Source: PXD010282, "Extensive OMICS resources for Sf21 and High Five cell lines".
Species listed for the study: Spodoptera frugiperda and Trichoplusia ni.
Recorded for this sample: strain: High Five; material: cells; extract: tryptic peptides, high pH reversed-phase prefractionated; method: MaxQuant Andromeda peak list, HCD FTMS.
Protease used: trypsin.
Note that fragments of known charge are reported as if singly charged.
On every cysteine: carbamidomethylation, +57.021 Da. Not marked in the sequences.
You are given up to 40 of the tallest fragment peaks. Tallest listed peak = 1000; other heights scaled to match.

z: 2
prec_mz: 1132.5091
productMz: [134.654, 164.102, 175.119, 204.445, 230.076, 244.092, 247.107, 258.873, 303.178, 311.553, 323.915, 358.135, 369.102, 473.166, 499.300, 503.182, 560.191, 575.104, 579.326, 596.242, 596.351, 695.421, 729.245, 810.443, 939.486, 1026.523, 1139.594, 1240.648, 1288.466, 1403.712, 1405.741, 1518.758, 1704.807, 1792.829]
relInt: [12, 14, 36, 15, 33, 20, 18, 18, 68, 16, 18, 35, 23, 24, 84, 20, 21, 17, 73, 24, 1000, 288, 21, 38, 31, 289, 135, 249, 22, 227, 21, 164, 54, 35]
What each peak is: 175.119: y1 +R, 303.178: y2 +Q, 499.300: y4 +PV, 596.351: y5 +P, 695.421: y6 +V, 810.443: y7 +D, 939.486: y8 +E, 1026.523: y9 +S, 1139.594: y10 +L, 1240.648: y11 +T, 1403.712: y12 +Y, 1518.758: y13 +D, 1704.807: y14 +W, 230.076: b2 +ND, 358.135: b3 +Q, 473.166: b4 +D, 560.191: b5 +S, 579.326: y5-NH3, 729.245: b6-NH3, 244.092: int DQ
Candidates:
* NDQDSWDYTLSEDVPPVQR	very strong
Formula: C97H142N26O37 | Calculated monoisotopic mass: 2263.0029 Da | Precursor error: +0.3 ppm | Intensity explained: 91% | Bonds covered: 16 of 18 | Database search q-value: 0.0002 | Neutral mass: 2263.004 Da